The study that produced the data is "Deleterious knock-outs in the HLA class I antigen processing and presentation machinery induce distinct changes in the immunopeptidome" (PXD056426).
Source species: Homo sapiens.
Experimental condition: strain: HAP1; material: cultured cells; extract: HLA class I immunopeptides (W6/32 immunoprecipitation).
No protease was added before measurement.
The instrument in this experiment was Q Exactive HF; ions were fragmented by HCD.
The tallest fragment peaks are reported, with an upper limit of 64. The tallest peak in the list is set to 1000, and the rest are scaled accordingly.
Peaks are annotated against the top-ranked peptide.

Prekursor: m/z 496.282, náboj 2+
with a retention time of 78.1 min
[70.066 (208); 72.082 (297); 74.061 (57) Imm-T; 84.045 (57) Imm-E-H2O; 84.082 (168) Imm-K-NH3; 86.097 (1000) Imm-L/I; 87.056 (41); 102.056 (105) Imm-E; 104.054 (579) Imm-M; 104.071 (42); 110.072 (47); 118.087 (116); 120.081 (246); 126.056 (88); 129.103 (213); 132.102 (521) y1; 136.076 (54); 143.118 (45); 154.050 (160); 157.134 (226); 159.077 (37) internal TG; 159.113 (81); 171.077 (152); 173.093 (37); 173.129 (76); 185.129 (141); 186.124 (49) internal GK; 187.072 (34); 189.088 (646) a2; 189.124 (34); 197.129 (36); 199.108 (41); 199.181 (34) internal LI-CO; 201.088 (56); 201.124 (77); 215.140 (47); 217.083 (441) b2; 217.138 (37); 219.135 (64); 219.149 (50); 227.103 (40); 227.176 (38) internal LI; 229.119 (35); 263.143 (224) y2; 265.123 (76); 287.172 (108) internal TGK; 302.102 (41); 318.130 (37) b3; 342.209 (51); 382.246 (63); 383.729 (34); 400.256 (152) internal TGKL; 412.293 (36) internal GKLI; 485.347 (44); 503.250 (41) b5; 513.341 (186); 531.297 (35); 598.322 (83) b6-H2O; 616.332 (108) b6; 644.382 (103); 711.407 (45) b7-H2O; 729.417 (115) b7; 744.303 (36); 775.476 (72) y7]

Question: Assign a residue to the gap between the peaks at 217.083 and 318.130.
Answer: Difference 101.047, in line with threonine (T) (residue mass 101.048).

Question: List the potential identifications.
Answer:
- SETGKLIML	0.99

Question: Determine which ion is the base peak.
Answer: At m/z 86.097 the ion is Imm-L/I, which denotes the immonium ion of leucine or isoleucine.